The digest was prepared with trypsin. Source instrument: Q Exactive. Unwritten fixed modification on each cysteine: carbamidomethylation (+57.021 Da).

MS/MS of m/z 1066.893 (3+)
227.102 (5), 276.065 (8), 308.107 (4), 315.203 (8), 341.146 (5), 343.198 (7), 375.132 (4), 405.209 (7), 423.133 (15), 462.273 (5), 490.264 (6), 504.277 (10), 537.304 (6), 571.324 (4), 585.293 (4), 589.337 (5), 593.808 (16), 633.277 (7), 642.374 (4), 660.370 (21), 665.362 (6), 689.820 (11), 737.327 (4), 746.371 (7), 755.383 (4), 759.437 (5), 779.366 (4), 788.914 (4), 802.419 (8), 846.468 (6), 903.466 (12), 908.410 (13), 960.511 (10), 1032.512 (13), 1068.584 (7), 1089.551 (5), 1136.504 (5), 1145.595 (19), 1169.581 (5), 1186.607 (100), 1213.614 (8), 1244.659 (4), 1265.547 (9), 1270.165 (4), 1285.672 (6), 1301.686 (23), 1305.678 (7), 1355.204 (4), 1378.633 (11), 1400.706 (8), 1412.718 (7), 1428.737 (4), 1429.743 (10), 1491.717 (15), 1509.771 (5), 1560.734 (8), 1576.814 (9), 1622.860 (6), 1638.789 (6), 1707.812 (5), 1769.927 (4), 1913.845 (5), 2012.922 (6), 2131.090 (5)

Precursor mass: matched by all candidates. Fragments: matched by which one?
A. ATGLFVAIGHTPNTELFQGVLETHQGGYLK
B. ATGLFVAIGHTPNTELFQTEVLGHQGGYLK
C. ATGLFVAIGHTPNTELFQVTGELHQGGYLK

Option A: ATGLFVAIGHTPNTELFQGVLETHQGGYLK. b and y ions matched to peaks: 26 for A, 23 for B and 23 for C.

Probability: 99%
Peak assignments:
- a4, 315.203
- b4, 343.198
- y4-H2O, 462.273
- b5, 490.264
- y5, 537.304
- b6-H2O, 571.324
- b6, 589.337
- b7, 660.370
- y6, 665.362
- b15(2+), 755.383
- y14(2+), 788.914
- y7, 802.419
- y8, 903.466
- y9, 1032.512
- b11, 1068.584
- y10, 1145.595
- y22(2+), 1213.614
- y11, 1244.659
- y23(2+), 1270.165
- y12, 1301.686
- y24(2+), 1305.678
- y25(2+), 1355.204
- y13-NH3, 1412.718
- y26(2+), 1428.737
- y13, 1429.743
- b15, 1509.771
- y14, 1576.814
- b16, 1622.860
- b17, 1769.927
- y19, 2131.090
Probable co-eluting peptide: EIDGQVHEPMELLFCDVPENSVGVVTER, 3+, precursor 1066.84. Ions: y3 405.209, y4 504.277, y7 759.437, b7 779.366, y8 846.468, b8 908.410, y9 960.511, y10 1089.551, b10 1136.504, y11 1186.607, b11 1265.547, y12 1285.672, b12 1378.633, y13 1400.706, b13 1491.717, y14 1560.734, b14 1638.789, y15 1707.812, b16 1913.845, b17 2012.922